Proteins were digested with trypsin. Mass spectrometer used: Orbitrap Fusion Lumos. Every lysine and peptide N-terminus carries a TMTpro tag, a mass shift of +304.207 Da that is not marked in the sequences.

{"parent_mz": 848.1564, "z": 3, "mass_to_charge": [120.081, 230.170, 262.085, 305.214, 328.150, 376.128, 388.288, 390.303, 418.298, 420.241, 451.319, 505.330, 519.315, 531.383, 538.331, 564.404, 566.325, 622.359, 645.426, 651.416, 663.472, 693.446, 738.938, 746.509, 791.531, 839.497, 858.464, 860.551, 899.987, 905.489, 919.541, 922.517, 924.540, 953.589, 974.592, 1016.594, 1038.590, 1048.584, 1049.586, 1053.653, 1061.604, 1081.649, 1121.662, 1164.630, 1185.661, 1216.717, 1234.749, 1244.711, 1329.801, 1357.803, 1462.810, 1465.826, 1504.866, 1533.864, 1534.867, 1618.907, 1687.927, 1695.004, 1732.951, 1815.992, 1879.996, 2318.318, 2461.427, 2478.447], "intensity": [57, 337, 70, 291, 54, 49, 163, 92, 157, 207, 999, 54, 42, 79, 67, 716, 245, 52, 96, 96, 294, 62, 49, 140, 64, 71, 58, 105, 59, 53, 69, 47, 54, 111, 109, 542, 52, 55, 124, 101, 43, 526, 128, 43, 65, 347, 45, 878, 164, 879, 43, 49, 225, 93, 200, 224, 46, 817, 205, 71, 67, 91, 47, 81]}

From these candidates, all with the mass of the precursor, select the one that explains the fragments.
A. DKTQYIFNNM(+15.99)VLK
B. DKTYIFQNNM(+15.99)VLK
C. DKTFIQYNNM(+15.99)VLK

The peptide is DKTQYIFNNM(+15.99)VLK (A). Tally of matched b and y ions: 14 for A, 11 for B and 11 for C.

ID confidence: 0.99
Peak assignments:
m/z 120.081: immonium F
m/z 262.085: internal-NM(+15.99)
m/z 305.214: intact tag
m/z 376.128: internal-NNM(+15.99)
m/z 420.241: b1
m/z 451.319: y1
m/z 564.404: y2
m/z 663.472: y3
m/z 746.509: y4-64
m/z 858.464: b9-17^2+
m/z 860.551: y5-64
m/z 953.589: b3
m/z 974.592: y6-64
m/z 1038.590: y6
m/z 1053.653: a4
m/z 1081.649: b4
m/z 1121.662: y7-64
m/z 1185.661: y7
m/z 1216.717: a5
m/z 1234.749: y8-64
m/z 1244.711: b5
m/z 1329.801: a6
m/z 1357.803: b6
m/z 1504.866: b7
m/z 1618.907: b8
m/z 1732.951: b9
m/z 1815.992: b10-64
m/z 1879.996: b10